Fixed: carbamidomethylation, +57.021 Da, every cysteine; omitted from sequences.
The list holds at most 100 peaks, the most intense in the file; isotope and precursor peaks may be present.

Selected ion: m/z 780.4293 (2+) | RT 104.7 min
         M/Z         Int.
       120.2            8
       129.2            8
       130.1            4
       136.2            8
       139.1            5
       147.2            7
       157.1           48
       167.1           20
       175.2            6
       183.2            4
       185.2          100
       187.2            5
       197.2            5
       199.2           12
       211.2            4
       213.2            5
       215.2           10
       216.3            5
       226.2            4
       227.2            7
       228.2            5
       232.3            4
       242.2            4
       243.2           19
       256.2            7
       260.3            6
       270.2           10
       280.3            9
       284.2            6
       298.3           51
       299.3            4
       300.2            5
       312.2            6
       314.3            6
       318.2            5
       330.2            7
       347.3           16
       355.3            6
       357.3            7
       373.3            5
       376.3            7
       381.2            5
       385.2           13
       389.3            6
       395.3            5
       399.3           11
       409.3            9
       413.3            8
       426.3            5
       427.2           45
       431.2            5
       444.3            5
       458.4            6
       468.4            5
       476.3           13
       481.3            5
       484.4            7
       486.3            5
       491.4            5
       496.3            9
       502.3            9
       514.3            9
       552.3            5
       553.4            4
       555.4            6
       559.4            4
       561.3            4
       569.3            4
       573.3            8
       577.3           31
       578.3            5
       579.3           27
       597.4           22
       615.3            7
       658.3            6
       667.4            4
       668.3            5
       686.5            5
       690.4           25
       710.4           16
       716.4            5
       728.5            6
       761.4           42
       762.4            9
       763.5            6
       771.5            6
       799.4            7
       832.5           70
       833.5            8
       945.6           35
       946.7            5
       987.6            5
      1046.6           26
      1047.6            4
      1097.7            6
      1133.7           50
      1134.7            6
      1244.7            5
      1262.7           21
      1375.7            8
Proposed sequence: (ac)-AALESTLAAITESLK (80%)
Neutral mass: 1558.844 Da
Explained peaks: 129.2 y1-18, 147.2 y1, 157.1 a2, 167.1 b2-18, 185.2 b2, 242.2 y2-18, 243.2 y2-17, 260.3 y2, 270.2 a3, 280.3 b3-18, 298.3 b3, 330.2 y3-17, 347.3 y3, 381.2 y7(2+), 399.3 a4, 409.3 b4-18, 427.2 b4, 458.4 y4-18, 476.3 y4, 486.3 a5, 496.3 b5-18, 514.3 b5, 559.4 y5-18, 577.3 y5, 578.3 y5 M+1, 597.4 b6-18, 615.3 b6, 690.4 y6, 710.4 b7-18, 728.5 b7, 761.4 y7, 762.4 y7 M+1, 799.4 b8, 832.5 y8, 833.5 y8 M+1, 945.6 y9, 946.7 y9 M+1, 1046.6 y10, 1047.6 y10 M+1, 1133.7 y11, 1134.7 y11 M+1, 1244.7 y12-18, 1262.7 y12, 1375.7 y13

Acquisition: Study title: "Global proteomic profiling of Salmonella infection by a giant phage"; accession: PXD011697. Source species: Salmonella phage SPN3US. Experimental condition: material: cells; medium: M9CA medium with glucose. Proteolysis: trypsin. The measurements were made on Orbitrap Fusion Lumos. Fragment m/z values are accurate only to about 0.5.